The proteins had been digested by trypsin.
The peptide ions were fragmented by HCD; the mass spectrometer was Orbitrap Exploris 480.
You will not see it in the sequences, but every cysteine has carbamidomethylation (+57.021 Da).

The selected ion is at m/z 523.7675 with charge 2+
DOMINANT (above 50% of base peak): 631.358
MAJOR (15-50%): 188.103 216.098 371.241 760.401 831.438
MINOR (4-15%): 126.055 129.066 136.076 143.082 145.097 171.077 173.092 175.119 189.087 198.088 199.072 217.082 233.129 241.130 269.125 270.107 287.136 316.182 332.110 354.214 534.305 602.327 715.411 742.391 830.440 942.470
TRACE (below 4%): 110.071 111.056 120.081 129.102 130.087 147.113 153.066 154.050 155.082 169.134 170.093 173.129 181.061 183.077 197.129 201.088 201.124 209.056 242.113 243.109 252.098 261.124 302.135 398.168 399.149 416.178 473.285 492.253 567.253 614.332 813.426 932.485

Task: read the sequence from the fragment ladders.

The precursor m/z of 523.7675 at charge 2+ translates to a neutral mass of 1045.520 Da.

y series, reading in from the C-terminus, initial value water plus a proton (19.018):
y1 175.119: +156.101 = R
y3 371.241: +196.122 = a gap that could be P + V
y4 534.305: +163.064 = Y
y5 631.358: +97.053 = P
y6 760.401: +129.043 = E
y7 831.438: +71.037 = A
y8 932.485: +101.047 = T
Spacing between the final y ion and MH+: 114.04 = N

b ions: N-terminus first, starting mass one proton (1.007):
b2 216.098: +215.091 = a gap that could be N + T, or Q + S
b3 287.136: +71.038 = A
b4 416.178: +129.042 = E

Together the steps give NTAEPY[196.122]R, with each open stretch written as its mass.

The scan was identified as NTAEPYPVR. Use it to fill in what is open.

- PV: calculated 196.121, observed 196.122
Calculated mass 1045.519 Da; observed 1045.520 Da.

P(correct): 0.99
Annotated peaks: y(5) at 631.358 | y(7) at 831.438 | b(2) at 216.098 | a(2) at 188.103 | y(6) at 760.401 | y(3) at 371.241 | y(1) at 175.119 | y(3)-NH3 at 354.214 | b(2)-H2O at 198.088 | b(3)-H2O at 269.125 | imm. Y at 136.076 | y(6)-H2O at 742.391 | int TA at 173.092 | b(3) at 287.136 | y(5)^2 at 316.182 | y(4) at 534.305 | b(2)-NH3 at 199.072 | int TA-CO at 145.097 | b(3)-NH3 at 270.107 | int PY-CO at 233.129 | y(5)-NH3 at 614.332 | int AE at 201.088 | int TA-H2O at 155.082 | int PY at 261.124 | b(4)-H2O at 398.168 | y(7)-H2O at 813.426 | int PV at 197.129 | int AE-H2O at 183.077 | y(8) at 932.485 | b(4)-NH3 at 399.149 | int PV-CO at 169.134 | b(4) at 416.178 | int TAE at 302.135